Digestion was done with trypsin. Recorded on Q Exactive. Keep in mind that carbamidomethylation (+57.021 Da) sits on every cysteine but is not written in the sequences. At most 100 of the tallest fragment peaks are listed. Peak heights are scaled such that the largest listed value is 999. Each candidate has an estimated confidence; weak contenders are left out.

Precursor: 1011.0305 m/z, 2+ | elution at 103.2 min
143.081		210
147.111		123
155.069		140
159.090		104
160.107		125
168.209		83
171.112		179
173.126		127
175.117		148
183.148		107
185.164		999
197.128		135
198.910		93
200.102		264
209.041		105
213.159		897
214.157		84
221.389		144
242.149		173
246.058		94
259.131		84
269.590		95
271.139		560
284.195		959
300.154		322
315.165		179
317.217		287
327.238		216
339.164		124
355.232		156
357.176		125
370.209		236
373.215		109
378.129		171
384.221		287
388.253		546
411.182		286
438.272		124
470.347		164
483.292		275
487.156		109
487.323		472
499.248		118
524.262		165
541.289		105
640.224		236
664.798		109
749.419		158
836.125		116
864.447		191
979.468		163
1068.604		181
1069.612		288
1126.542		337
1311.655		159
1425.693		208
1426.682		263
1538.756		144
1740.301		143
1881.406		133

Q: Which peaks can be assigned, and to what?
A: 143.081: AA internal; 147.111: y1; 171.112: VA internal; 185.164: a2; 200.102: AQ internal; 213.159: b2; 242.149: QI internal; 271.139: AAQ internal; 284.195: b3; 300.154: IDA internal; 317.217: y3; 327.238: a4; 355.232: b4; 357.176: QID internal; 370.209: VAAQ internal; 378.129: FDD internal; 384.221: AAQI internal; 388.253: y4; 483.292: b5; 487.323: y5; 749.419: y7; 864.447: y8; 979.468: y9; 1126.542: y10; 1425.693: y13; 1538.756: y14

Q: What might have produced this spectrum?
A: IVAAQIDAIFDDFDVAAVK
Match confidence: 0.99

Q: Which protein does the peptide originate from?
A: hydroxymethylpyrimidine kinase (thiD, A0A0K2G988), residues 61 to 79.

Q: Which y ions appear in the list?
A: y1, y3, y4, y5, y7, y8, y9, y10, y13 and y14.